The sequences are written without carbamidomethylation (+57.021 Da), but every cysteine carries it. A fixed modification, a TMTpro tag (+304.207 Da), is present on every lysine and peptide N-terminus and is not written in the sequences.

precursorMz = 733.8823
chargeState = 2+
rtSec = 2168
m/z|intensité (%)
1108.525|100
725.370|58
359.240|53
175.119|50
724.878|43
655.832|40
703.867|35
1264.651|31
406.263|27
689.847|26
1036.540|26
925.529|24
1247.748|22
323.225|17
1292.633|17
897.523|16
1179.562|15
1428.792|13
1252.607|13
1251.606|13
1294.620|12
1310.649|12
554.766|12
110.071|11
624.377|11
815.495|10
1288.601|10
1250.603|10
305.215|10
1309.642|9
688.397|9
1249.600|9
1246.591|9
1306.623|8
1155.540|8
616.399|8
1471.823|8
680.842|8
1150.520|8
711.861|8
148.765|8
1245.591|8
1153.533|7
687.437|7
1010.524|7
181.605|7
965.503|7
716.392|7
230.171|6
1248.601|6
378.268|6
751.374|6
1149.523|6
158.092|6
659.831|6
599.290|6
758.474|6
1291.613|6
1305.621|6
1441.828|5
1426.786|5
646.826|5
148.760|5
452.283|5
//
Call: FLENYDAIR, carrying a sodium ion in place of a proton (+21.982 Da) at an undetermined site, high
Protein: Ubiquitin carboxyl-terminal hydrolase isozyme L3 (Uchl3, Q9JKB1)
Neutral mass: 1465.750 Da
Identified fragments:
  158.09 y1-NH3
  175.12 y1
  305.22 tag ion
  359.24 y3
  452.28 b1
  688.40 a3
  716.39 b3
  724.88 parent-H2O++
  725.37 parent-NH3++
  751.37 y6
  1108.53 b6
  1179.56 b7

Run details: Taxonomy: Mus musculus. Sample details: multiplex: pooled TMTpro-16plex channels of mixed experimental conditions. Proteolytic enzyme: trypsin. MS instrument: Orbitrap Eclipse | fragmentation: HCD.